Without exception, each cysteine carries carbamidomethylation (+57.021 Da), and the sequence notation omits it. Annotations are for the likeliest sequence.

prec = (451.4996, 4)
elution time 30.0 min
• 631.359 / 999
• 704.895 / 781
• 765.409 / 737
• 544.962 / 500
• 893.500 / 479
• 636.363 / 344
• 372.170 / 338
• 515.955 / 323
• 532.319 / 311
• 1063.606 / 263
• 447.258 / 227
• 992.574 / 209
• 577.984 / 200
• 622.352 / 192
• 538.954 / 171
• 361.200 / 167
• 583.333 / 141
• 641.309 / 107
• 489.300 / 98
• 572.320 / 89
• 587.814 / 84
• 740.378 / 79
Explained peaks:
  361.200 y2
  372.170 internal SHF
  447.258 y6^2
  489.300 y3
  515.955 y12^3
  544.962 y13^3
  577.984 y14^3
  622.352 y10-18^2
  631.359 y10^2
  636.363 y4
  704.895 y11^2
  740.378 b7
  765.409 y5
  893.500 y6
  992.574 y7
  1063.606 y8
Best match: AVSHFPTAVKEFKWR [99%]
Mods: none | Formula: C86H127N23O20 | Monoisotopic mass: 1801.9628 Da | Precursor error: +3.6 ppm | Neutral mass: 1801.969 Da | Stretches of unproven order: P6-T7, W14-R15

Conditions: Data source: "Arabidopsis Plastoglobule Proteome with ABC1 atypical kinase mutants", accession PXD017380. The biological material was derived from Arabidopsis thaliana. Protease used: trypsin. Mass spectrometer: Q Exactive.